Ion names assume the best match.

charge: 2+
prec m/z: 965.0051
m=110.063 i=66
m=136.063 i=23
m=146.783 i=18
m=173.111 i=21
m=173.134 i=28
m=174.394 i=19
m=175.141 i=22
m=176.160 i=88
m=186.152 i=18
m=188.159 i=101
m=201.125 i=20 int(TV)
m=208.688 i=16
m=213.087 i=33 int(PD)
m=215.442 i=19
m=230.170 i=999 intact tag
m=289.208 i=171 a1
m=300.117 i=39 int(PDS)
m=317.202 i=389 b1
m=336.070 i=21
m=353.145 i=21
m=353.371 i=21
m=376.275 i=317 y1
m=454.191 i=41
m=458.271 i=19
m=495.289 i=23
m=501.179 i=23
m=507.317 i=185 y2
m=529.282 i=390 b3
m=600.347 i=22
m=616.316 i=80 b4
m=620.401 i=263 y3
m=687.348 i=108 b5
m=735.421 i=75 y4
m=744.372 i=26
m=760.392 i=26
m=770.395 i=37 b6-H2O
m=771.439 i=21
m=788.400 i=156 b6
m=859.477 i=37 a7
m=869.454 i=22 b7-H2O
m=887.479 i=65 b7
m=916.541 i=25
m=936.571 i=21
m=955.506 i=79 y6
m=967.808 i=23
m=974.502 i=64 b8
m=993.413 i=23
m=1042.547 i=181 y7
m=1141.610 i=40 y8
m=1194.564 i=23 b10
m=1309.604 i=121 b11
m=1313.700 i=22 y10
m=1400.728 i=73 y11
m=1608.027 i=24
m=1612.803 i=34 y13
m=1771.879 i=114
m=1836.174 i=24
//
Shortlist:
  (+229.16)-SPDSATVSGYDIMK(+229.16) (99%)
Modified residues: a TMT 6/10/11-plex tag on the N-terminus and a TMT 6/10/11-plex tag on K14
Precursor error: -0.5 ppm
Intensity explained: 81%
Cleavages seen: 11 of 13
Measured neutral mass: 1927.996 Da
Order not fixed by the main ion series: P2-D3, G9-Y10

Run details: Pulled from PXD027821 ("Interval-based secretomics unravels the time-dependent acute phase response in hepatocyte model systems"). Origin (species): Homo sapiens. Conditions of this sample: material: secretome (cell culture supernatant). Cleaved with trypsin. Instrument: Q Exactive.